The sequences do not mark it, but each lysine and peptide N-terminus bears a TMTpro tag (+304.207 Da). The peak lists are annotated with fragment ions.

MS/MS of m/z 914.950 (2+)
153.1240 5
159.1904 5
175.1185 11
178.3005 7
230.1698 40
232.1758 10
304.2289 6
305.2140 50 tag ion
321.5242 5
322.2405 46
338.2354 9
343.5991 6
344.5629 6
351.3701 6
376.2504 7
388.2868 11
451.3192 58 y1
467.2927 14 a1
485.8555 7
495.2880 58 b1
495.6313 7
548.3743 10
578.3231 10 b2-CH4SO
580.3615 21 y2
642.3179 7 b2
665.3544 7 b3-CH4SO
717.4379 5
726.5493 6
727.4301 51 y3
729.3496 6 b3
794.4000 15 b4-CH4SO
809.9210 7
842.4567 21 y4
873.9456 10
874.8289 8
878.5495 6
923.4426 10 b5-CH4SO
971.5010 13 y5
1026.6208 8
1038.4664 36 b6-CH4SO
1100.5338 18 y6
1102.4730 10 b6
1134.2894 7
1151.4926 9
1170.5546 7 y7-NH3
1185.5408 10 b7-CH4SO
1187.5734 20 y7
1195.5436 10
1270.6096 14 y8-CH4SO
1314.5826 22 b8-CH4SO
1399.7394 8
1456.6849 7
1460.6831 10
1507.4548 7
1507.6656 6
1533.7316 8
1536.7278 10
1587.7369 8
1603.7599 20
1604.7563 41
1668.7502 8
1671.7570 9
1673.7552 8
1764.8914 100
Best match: W[+3.9949]M[+15.9949]SEEDFEK, probability 0.90
Modified residues: oxidation to kynurenine on W1 and oxidation on M2 | Bond coverage: 8 of 8 | Protein match: Phosphoenolpyruvate carboxykinase, cytosolic [GTP] (Pck1, Q9Z2V4) | Measured neutral mass: 1827.885 Da | Order taken from the database: none

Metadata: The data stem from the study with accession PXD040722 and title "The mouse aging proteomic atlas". Source species: Mus musculus. The sample: strain: C57BL/6J; genotype: wild type; mixed in run: ages 6, 15, 24 and 30 months. The proteins were cleaved with trypsin. Spectra were acquired on Orbitrap Fusion Lumos.